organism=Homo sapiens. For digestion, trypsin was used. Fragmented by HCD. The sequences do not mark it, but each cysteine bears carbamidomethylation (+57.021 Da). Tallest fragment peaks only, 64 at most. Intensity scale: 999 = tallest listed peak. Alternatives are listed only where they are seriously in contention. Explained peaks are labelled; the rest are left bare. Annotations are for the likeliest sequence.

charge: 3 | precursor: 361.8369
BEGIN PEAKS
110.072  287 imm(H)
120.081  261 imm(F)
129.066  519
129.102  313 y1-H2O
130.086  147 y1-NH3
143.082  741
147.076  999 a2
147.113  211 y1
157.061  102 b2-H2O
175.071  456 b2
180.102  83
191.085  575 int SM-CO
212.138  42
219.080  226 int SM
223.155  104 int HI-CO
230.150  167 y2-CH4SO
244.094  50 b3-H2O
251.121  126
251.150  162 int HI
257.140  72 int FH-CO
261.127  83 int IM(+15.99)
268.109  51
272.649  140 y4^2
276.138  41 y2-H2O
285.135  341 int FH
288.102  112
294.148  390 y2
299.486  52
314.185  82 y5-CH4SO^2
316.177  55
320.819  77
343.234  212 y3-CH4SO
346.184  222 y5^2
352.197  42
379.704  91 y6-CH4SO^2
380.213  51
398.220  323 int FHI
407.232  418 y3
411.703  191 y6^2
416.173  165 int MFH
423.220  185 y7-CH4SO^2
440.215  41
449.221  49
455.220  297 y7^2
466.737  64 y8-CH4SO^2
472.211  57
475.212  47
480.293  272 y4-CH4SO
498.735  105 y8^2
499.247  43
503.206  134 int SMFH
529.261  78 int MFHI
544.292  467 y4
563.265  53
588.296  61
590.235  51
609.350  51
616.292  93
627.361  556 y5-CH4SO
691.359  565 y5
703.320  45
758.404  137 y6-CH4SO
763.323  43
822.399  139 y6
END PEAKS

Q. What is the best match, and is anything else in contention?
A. SSSMFHIM(+15.99)K
Confidence: 99%
Also possible: none

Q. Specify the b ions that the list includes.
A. b2.

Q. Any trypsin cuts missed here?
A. Missed sites: 0.